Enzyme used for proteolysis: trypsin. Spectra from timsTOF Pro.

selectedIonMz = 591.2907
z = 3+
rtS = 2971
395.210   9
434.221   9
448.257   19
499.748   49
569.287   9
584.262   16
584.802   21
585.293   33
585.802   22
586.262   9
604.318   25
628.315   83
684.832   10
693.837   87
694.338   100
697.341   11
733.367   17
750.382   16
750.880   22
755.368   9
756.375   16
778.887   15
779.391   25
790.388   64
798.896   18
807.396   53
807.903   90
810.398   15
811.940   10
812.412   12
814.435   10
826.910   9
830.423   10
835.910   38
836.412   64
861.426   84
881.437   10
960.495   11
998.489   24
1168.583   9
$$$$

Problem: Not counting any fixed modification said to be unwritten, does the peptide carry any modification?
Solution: Yes, modified as follows: carbamidomethylation on C17.

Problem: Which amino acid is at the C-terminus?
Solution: Arginine, symbol R.

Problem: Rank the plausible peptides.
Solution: TGGGLISGMHAGEGLVC[Carbamidomethyl]R (near certain, 99%)

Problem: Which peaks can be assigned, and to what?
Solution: 434.221 [y3], 604.318 [y5], 733.367 [y6], 790.388 [y7], 861.426 [y8], 998.489 [y9], 499.748 [y9++], 693.837 [y13++], 750.382 [y14++], 778.887 [y15++], 807.396 [y16++], 835.910 [y17++], 684.832 [y13-H2O++], 798.896 [y16-NH3++], 826.910 [y17-H2O++], 756.375 [b9-H2O], 585.293 [precursor-H2O+++], 694.338 [y13++ M+1], 750.880 [y14++ M+1], 779.391 [y15++ M+1], 807.903 [y16++ M+1], 836.412 [y17++ M+1]